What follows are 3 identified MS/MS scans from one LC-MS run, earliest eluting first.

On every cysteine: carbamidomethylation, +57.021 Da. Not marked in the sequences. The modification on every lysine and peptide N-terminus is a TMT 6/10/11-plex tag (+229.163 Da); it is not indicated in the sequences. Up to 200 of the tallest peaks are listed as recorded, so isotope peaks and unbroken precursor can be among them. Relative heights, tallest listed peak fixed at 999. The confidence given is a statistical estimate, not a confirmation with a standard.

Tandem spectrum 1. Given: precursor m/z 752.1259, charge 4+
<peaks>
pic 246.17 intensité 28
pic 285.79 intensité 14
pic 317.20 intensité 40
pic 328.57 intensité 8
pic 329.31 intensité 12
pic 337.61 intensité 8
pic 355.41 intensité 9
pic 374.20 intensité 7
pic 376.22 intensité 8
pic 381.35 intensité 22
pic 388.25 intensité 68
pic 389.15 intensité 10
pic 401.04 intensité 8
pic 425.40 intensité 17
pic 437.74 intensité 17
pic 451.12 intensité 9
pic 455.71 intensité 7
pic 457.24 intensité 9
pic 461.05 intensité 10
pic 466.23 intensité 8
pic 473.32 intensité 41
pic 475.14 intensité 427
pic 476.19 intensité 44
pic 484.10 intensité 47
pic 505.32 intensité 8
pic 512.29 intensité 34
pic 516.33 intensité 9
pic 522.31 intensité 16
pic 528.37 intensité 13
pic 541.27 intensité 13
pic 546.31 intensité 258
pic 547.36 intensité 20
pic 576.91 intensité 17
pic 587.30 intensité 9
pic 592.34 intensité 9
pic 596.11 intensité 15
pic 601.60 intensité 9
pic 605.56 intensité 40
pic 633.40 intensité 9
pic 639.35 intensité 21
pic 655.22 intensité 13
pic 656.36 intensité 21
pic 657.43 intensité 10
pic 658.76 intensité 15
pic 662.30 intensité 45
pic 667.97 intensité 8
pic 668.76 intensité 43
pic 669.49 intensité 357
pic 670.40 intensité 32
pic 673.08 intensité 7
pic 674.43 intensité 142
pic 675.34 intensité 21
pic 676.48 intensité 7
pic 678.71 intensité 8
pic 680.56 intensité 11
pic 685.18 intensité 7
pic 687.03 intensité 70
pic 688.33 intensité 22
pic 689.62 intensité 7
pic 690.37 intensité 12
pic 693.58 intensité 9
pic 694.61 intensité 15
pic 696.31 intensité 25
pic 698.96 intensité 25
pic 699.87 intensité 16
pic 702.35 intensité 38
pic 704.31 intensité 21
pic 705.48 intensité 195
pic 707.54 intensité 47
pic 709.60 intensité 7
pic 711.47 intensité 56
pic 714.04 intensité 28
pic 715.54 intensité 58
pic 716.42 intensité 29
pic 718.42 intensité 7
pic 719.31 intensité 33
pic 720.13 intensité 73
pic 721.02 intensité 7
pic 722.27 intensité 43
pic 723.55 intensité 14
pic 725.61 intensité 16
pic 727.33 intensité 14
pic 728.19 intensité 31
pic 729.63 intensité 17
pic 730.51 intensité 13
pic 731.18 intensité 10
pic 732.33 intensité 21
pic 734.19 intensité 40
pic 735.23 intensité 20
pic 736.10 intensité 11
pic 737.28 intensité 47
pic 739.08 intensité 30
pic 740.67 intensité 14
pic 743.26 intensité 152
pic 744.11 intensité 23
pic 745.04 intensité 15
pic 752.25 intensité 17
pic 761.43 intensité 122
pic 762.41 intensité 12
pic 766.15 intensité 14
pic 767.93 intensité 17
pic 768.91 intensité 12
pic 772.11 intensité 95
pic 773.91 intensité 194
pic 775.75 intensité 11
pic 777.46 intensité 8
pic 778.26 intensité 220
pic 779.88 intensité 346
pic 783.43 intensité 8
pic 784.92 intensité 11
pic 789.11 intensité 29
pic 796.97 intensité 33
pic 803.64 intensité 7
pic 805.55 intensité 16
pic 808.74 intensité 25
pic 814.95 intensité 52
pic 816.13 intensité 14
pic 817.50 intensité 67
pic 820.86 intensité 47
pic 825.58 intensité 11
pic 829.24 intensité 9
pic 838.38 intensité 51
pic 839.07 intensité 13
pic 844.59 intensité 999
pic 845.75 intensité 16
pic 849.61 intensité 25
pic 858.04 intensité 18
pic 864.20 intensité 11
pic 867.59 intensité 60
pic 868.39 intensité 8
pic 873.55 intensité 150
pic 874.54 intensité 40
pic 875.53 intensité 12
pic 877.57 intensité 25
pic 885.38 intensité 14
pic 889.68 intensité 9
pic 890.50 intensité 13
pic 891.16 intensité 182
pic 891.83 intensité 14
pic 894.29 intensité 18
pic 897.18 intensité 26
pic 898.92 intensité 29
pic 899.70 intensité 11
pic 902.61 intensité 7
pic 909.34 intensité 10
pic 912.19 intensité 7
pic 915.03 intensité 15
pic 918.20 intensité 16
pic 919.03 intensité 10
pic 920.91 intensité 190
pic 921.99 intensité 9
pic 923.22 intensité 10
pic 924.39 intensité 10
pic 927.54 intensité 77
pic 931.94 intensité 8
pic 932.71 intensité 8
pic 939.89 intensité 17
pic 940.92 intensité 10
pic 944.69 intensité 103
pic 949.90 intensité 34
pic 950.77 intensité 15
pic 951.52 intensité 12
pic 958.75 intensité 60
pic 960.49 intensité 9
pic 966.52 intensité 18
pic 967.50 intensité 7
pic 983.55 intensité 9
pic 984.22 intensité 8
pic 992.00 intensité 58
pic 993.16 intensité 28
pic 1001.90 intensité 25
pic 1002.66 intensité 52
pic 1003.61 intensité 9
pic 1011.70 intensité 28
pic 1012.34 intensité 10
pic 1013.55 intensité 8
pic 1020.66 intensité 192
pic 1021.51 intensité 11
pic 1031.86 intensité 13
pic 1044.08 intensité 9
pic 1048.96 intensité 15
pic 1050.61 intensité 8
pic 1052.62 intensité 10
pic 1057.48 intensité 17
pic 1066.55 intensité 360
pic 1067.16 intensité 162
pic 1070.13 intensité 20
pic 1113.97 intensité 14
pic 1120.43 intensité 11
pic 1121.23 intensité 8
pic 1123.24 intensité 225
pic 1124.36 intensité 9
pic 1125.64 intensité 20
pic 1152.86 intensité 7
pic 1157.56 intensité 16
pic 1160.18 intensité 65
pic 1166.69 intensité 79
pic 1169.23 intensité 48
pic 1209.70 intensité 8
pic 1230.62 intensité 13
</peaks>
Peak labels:
- y2, 246.17
- y3, 317.20
- y4, 388.25
- y4 iso1, 389.15
- b3, 473.32
- y5, 475.14
- y5 iso1, 476.19
- y6, 546.31
- y6 iso1, 547.36
- y7-H2O, 656.36
- y7-H2O iso1, 657.43
- b5, 669.49
- b5 iso1, 670.40
- y7, 674.43
- y7 iso1, 675.34
- y8, 761.43
- y8 iso1, 762.41
- y23+++ or y15-H2O++, 779.88
- b14++, 796.97
- y16++, 817.50
- b7, 867.59
- y17++, 898.92
- y18++, 927.54
- y19++, 992.00
- y20++, 1020.66
- b19++, 1066.55
- b20++, 1123.24
- b21++, 1166.69
- y23++, 1169.23
Proposed peptide: ATAPVPTVGEGYGYGHESELSQASAAAR 99%
Calculated monoisotopic mass: 3004.4729 Da
Bond coverage: 17 of 27
From protein: RNA-binding protein 4 (RBM4, Q9BWF3)
Location: 314-341

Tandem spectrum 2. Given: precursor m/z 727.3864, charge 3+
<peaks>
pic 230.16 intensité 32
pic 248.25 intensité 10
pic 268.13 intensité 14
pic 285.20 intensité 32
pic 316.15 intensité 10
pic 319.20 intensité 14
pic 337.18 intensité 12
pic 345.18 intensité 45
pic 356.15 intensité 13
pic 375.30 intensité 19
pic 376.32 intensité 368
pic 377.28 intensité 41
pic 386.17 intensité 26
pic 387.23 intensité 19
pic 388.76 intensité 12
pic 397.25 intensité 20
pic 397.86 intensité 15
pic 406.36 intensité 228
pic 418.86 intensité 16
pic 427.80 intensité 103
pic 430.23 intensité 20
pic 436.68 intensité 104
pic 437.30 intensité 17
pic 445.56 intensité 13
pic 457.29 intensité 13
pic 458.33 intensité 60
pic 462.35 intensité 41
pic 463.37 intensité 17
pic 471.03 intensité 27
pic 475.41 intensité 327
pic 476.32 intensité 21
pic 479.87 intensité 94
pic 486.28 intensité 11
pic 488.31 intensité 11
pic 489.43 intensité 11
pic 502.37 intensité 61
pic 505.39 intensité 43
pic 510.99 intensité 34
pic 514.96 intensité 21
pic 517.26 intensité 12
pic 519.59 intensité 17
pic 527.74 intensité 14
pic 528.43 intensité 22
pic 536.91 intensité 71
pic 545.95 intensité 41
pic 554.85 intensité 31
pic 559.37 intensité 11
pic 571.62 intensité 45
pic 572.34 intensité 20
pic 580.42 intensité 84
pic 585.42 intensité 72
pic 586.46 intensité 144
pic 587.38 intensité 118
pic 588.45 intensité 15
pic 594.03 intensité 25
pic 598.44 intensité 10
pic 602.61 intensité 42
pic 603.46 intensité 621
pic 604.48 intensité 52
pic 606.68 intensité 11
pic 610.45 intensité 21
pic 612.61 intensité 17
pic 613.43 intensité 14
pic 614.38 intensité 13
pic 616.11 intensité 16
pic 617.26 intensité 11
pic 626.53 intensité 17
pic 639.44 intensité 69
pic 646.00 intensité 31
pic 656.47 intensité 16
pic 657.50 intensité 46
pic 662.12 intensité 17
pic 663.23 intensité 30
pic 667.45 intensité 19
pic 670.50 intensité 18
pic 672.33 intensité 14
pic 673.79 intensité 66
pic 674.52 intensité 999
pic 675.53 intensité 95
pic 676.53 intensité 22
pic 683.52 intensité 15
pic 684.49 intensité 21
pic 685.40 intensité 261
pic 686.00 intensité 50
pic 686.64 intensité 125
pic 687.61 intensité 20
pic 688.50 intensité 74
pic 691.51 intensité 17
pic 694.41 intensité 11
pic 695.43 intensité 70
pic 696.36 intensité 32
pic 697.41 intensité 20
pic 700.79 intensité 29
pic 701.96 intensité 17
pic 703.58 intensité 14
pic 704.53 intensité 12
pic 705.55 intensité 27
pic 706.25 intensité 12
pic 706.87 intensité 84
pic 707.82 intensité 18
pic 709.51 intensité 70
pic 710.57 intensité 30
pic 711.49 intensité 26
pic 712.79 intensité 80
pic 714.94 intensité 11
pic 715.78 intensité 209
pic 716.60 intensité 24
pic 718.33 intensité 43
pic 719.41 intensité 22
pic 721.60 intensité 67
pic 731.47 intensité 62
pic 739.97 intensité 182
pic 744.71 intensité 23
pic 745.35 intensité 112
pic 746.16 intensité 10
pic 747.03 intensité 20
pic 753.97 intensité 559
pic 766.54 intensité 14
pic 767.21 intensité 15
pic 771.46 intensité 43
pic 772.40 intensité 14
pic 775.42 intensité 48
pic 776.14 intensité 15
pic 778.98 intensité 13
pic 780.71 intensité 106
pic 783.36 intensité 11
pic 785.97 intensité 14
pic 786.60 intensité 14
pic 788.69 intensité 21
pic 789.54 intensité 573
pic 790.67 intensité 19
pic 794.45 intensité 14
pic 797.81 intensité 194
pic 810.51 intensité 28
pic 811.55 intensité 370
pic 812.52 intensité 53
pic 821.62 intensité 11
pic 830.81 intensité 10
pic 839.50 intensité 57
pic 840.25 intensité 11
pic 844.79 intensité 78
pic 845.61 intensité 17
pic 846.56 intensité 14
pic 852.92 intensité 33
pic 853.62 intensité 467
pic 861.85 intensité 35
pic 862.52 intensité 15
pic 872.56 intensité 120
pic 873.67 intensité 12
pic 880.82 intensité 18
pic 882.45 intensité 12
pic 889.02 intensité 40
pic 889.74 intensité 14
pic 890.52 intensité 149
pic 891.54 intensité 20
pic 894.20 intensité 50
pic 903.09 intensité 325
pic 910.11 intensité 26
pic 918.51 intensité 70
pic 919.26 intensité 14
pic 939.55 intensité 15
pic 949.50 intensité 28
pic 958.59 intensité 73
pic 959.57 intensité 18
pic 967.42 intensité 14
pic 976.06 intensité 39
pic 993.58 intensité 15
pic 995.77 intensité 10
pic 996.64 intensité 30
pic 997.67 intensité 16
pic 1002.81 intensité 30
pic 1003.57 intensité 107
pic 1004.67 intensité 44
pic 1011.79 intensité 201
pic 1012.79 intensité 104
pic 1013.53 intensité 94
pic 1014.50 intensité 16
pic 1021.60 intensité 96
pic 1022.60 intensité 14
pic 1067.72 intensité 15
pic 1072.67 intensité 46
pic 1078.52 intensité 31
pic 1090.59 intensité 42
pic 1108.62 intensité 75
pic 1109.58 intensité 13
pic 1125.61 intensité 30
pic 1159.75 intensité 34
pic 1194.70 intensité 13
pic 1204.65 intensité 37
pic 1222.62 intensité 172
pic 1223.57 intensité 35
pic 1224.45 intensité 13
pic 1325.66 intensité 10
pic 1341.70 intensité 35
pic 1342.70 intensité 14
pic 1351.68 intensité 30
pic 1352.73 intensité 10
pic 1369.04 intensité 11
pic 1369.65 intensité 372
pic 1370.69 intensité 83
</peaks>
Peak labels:
- b1, 345.18
- y1, 376.32
- y1 iso1, 377.28
- y5++, 406.36
- y2, 475.41
- y2 iso1, 476.32
- y6++, 479.87
- y7++, 536.91
- b8++, 554.85
- y8++, 580.42
- y3-H2O, 585.42
- y3-NH3, 586.46
- y3, 603.46
- y3 iso1, 604.48
- y9++, 646.00
- y4-NH3, 657.50
- y4, 674.52
- y4 iso1, 675.53
- b10++, 685.40
- b4, 688.50
- b11-NH3++ or b11-H2O++, 745.35
- b11++, 753.97
- b5-H2O, 771.46
- b5-H2O iso1, 772.40
- b12-H2O++, 780.71
- b12++ or b5, 789.54
- y12++, 797.81
- y5, 811.55
- y5 iso1, 812.52
- b13++, 853.62
- b6-H2O, 872.56
- b6-H2O iso1, 873.67
- b6, 890.52
- b6 iso1, 891.54
- b14++, 903.09
- y14++, 918.51
- y6, 958.59
- y6 iso1, 959.57
- b7-H2O, 1003.57
- b7-H2O iso1, 1004.67
- b7, 1021.60
- b7 iso1, 1022.60
- y7, 1072.67
- b8-H2O, 1090.59
- b8, 1108.62
- b8 iso1, 1109.58
- y8, 1159.75
- b9-H2O, 1204.65
- b9, 1222.62
- b9 iso1, 1223.57
- b10-H2O, 1351.68
- b10-H2O iso1, 1352.73
- b10, 1369.65
- b10 iso1, 1370.69
Proposed peptide: DIETTTMSNFHAQVK 99%
Calculated monoisotopic mass: 2179.1349 Da
Bond coverage: 12 of 14
From protein: Lysine-specific demethylase RSBN1L (RSBN1L, Q6PCB5)
Location: 436-450

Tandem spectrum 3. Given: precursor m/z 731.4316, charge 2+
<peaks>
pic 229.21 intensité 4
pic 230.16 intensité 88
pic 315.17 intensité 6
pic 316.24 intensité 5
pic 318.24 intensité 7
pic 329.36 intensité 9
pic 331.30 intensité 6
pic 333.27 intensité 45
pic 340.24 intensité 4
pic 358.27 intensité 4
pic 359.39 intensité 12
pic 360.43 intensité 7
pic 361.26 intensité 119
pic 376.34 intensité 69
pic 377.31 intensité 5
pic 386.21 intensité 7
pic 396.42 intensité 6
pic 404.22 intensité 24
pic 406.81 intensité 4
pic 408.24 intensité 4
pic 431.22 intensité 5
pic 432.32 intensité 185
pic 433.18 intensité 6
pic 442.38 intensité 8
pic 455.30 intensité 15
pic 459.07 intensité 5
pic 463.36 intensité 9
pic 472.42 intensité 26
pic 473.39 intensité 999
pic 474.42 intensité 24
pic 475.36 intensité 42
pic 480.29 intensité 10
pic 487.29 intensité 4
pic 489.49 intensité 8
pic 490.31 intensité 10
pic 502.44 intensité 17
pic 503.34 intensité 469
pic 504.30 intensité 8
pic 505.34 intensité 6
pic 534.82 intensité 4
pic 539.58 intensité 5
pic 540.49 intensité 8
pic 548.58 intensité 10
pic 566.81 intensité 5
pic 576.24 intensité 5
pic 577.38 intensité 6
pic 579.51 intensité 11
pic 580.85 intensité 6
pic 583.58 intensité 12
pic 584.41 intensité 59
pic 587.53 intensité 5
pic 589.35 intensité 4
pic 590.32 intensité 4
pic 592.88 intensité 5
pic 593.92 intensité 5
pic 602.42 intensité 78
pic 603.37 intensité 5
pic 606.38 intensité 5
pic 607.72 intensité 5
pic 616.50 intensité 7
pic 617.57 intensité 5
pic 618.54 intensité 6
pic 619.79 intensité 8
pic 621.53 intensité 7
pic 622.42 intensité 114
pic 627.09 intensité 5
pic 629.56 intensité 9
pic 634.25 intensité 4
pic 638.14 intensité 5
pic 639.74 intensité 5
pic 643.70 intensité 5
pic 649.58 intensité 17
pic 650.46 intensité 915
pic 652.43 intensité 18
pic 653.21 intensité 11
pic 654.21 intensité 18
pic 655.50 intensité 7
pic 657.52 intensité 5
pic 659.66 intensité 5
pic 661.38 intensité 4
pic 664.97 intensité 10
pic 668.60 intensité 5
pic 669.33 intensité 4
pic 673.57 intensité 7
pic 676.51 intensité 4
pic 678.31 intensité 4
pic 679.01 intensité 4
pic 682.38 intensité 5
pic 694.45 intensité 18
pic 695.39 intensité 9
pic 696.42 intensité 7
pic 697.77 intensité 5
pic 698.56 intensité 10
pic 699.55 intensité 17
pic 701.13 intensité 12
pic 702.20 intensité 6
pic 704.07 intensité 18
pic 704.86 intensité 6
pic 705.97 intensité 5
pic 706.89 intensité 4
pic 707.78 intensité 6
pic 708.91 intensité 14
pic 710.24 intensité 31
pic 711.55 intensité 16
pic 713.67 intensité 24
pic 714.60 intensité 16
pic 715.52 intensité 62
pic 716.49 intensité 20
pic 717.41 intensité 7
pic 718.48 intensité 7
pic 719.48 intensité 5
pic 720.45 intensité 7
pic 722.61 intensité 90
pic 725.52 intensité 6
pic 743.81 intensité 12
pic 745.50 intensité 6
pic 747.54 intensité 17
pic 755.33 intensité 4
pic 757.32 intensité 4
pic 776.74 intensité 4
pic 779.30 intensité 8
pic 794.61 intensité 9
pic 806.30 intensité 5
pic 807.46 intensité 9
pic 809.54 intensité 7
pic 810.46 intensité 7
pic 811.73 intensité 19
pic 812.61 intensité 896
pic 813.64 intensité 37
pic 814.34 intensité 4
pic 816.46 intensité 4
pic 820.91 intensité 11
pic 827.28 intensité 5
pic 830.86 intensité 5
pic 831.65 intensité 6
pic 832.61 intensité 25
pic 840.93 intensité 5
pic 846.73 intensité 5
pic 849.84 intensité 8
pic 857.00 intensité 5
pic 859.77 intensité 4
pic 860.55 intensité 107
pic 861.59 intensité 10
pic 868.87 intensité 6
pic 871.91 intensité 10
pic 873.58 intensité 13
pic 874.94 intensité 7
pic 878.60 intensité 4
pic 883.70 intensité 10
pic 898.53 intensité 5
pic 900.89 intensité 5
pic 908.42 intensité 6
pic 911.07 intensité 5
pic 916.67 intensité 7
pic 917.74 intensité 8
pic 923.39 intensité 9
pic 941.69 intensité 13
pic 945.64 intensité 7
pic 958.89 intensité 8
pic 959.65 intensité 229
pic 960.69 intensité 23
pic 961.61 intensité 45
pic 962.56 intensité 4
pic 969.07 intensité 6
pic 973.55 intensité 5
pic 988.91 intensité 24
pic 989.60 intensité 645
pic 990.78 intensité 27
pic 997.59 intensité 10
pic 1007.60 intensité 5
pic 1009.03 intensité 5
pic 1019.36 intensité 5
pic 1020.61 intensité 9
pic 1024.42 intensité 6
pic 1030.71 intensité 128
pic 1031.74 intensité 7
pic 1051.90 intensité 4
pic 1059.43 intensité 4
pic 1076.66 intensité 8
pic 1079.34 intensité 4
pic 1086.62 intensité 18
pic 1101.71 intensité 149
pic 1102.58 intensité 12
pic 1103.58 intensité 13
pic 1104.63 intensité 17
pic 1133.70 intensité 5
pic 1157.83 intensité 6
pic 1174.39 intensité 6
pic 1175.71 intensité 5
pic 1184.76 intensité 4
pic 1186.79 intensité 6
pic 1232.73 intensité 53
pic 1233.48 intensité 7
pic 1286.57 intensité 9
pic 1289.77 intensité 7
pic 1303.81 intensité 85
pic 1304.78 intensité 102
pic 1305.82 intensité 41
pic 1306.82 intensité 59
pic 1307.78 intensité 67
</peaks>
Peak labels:
- a1, 333.27
- b1, 361.26
- y1, 376.34
- y1 iso1, 377.31
- a2, 404.22
- b2, 432.32
- b2 iso1, 433.18
- y2, 473.39
- y2 iso1, 474.42
- a3, 475.36
- b3, 503.34
- b3 iso1, 504.30
- y3-H2O, 584.41
- y3, 602.42
- y3 iso1, 603.37
- a4, 622.42
- b4, 650.46
- y4, 715.52
- y4 iso1, 716.49
- precursor-H2O++, 722.61
- y5, 812.61
- y5 iso1, 813.64
- a6, 832.61
- b6, 860.55
- b6 iso1, 861.59
- y6, 959.65
- y6 iso1, 960.69
- a7, 961.61
- b7, 989.60
- b7 iso1, 990.78
- y7, 1030.71
- y7 iso1, 1031.74
- y8, 1101.71
- y8 iso1, 1102.58
Proposed peptide: MAAFPLEPK 99%
Calculated monoisotopic mass: 1460.8467 Da
Bond coverage: 8 of 8
From protein: ATP-dependent RNA helicase DHX33 (DHX33, Q9H6R0)
Location: 497-505

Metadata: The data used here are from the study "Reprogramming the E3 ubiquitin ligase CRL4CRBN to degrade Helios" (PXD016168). Taxonomy: Homo sapiens. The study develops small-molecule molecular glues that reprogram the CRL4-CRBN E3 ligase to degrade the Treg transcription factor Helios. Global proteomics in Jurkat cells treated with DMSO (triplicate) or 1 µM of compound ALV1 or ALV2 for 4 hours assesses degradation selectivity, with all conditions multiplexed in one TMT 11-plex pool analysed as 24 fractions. Conditions of this sample: run type: fraction series; strain: Jurkat; material: cells; health: T-cell acute lymphoblastic leukemia cell line; time: 4 hours; tmt channels: vehicle (DMSO) x3, ALV1 1 µM, ALV2 1 µM; fraction: 8. Enzyme: trypsin. Setup: Orbitrap Fusion Lumos, CID. Low-resolution MS/MS; allow 0.5 m/z on fragment masses.